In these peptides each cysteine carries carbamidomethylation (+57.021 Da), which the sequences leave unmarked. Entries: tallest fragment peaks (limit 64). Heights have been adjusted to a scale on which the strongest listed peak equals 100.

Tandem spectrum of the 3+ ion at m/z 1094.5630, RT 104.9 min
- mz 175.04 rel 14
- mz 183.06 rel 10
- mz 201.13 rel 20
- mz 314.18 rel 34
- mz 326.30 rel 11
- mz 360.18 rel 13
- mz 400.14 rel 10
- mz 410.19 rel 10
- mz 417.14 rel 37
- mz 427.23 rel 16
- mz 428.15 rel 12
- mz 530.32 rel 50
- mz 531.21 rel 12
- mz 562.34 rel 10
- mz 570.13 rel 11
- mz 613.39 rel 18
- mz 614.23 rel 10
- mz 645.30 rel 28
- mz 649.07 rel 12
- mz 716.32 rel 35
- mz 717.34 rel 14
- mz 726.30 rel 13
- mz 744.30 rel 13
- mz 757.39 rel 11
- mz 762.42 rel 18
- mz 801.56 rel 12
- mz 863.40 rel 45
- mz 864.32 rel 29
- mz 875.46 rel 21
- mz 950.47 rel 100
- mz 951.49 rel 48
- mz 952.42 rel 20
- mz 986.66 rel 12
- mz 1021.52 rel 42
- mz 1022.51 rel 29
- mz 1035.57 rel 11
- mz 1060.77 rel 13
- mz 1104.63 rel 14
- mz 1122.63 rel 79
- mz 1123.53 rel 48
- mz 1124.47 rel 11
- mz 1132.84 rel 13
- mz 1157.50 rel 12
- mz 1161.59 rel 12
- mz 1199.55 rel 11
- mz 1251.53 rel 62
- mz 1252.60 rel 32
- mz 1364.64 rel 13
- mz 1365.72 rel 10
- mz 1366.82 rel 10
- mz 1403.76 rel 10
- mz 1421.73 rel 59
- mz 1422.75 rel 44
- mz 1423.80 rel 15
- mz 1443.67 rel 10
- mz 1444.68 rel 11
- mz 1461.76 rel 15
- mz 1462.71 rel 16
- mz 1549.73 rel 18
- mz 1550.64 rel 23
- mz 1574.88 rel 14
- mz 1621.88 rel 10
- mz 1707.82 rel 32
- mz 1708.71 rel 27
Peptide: EALISTFLQGTTQAISAQGLETASFADLGGQR - 0.99
Elemental formula: C142H229N39O50
Calculated monoisotopic mass: 3280.6575 Da
Mass error: +2.9 ppm
Matched intensity: 81%
Cleavages seen: 22 of 31
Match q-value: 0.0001
Species: Homo sapiens
Measured neutral mass: 3280.667 Da
Fragment ions: 175.04 -> y1+, 183.06 -> b2-H2O+, 201.13 -> b2+, 314.18 -> b3+, 360.18 -> y3+, 400.14 -> y4-NH3+, 417.14 -> y4+, 427.23 -> b4+, 530.32 -> y5+, 531.21 -> y5+ 13C, 645.30 -> y6+, 716.32 -> y7+, 717.34 -> y7+ 13C, 744.30 -> b7-H2O+, 762.42 -> b7+, 863.40 -> y8+, 864.32 -> y8+ 13C, 875.46 -> b8+, 950.47 -> y9+, 951.49 -> y9+ 13C, 1021.52 -> y10+, 1022.51 -> y10+ 13C, 1104.63 -> y11-H2O+, 1122.63 -> y11+, 1123.53 -> y11+ 13C, 1157.50 -> b23-H2O++, 1161.59 -> b11+, 1251.53 -> y12+, 1252.60 -> y12+ 13C, 1364.64 -> y13+, 1365.72 -> y13+ 13C, 1403.76 -> y14-H2O+, 1421.73 -> y14+, 1422.75 -> y14+ 13C, 1443.67 -> b14-H2O+, 1444.68 -> b14-NH3+, 1461.76 -> b14+, 1462.71 -> b14+ 13C, 1549.73 -> y15+, 1574.88 -> b15+, 1707.82 -> y17+, 1708.71 -> y17+ 13C

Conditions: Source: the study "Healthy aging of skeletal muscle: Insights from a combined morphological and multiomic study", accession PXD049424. Biological source: Homo sapiens. Experimental condition: material: skeletal muscle biopsy; clinical group: healthy (no neuromuscular disorder); extract: whole tissue protein lysate, tryptic digest. Cleaved with trypsin. For these measurements the instrument was Orbitrap Fusion Lumos and fragmentation was done by HCD. Fragment m/z values are accurate only to about 0.5.